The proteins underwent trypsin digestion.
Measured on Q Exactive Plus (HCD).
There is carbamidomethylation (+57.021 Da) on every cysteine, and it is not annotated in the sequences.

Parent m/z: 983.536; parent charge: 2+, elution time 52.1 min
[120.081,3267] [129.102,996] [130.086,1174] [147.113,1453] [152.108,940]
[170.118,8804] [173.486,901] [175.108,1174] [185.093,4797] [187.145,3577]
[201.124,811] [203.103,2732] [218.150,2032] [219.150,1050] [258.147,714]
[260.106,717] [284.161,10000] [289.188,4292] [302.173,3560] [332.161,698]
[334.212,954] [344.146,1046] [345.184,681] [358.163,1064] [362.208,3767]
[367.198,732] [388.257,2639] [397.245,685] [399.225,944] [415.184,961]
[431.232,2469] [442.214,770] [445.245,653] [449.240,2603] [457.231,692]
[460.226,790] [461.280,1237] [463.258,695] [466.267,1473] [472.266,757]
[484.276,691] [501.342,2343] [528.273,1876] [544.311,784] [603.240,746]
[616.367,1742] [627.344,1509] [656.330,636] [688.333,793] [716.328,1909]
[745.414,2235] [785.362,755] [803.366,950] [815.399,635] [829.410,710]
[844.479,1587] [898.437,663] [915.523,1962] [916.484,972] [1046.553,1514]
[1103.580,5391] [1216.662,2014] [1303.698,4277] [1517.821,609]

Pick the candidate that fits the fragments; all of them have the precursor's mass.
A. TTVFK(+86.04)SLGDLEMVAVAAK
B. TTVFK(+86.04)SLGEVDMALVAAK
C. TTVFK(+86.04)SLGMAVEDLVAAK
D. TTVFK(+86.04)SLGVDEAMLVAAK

Pick C, TTVFK(+86.04)SLGMAVEDLVAAK. Tally of matched b and y ions: 13 for A, 13 for B, 17 for C and 13 for D.

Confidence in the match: 90%
Fragment ions: 120.081 F immonium; 129.102 y1-H2O; 130.086 y1-NH3; 147.113 y1; 175.108 a2; 185.093 b2-H2O; 201.124 y2-NH3; 203.103 b2; 218.150 y2; 258.147 internal SLG; 260.106 internal GMA; 284.161 b3-H2O; 289.188 y3; 302.173 b3; 334.212 internal FK(+86.04)-CO; 344.146 internal VED; 358.163 internal EDL; 362.208 internal FK(+86.04); 388.257 y4; 399.225 internal DLVA; 415.184 internal AVED; 431.232 b4-H2O; 449.240 b4; 457.231 internal VEDL; 461.280 internal VFK(+86.04); 501.342 y5; 616.367 y6; 745.414 y7; 844.479 y8; 915.523 y9; 1046.553 y10; 1103.580 y11; 1216.662 y12; 1303.698 y13; 1517.821 y14